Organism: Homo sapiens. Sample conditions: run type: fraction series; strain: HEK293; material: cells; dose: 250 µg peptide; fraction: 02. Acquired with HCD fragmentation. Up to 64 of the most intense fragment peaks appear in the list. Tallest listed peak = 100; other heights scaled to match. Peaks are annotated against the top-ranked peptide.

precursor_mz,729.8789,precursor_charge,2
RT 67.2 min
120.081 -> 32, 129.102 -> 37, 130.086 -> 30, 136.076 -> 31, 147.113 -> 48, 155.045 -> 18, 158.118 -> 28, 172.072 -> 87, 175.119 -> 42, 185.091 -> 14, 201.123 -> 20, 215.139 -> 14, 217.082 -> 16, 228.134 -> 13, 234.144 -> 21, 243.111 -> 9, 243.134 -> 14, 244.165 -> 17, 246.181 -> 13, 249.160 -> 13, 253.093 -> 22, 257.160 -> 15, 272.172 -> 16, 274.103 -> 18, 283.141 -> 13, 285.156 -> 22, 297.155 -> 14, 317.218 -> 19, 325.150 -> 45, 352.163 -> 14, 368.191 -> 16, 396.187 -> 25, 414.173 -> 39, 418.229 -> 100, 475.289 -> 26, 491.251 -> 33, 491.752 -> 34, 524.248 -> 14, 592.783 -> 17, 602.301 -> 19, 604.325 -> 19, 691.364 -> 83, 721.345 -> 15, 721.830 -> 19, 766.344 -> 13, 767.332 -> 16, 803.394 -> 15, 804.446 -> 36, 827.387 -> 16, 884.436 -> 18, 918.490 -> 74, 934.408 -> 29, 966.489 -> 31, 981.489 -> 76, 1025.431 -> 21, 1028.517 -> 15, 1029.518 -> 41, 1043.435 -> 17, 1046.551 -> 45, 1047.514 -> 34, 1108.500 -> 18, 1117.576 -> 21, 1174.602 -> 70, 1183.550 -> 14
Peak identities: y1 +K = 147.113 | y2 +V = 246.181 | y3 +A = 317.218 | y5 +SA = 475.289 | y6 +E = 604.325 | y7 +S = 691.364 | y8 +L = 804.446 | y9 +N = 918.490 | y10 +Q = 1046.551 | y11 +A = 1117.576 | y12 +G = 1174.602 | b2 +GN = 172.072 | b3 +L = 285.156 | y1-H2O = 129.102 | y1-NH3 = 130.086 | y10-NH3 = 1029.518 | b2-NH3 = 155.045 | b4-NH3 = 325.150 | b5-NH3 = 396.187 | b6-NH3 = 524.248 | a3 = 257.160 | int LS = 201.123 | int SE = 217.082 | int NL = 228.134 | int QN = 243.111
Candidate: GNLGAQNLSESAAVK (confidence 0.99)
Elemental formula: C60H103N19O23; Monoisotopic mass: 1457.7474 Da; Precursor error: -2.9 ppm; Share of listed intensity explained: 47%; Organism: Homo sapiens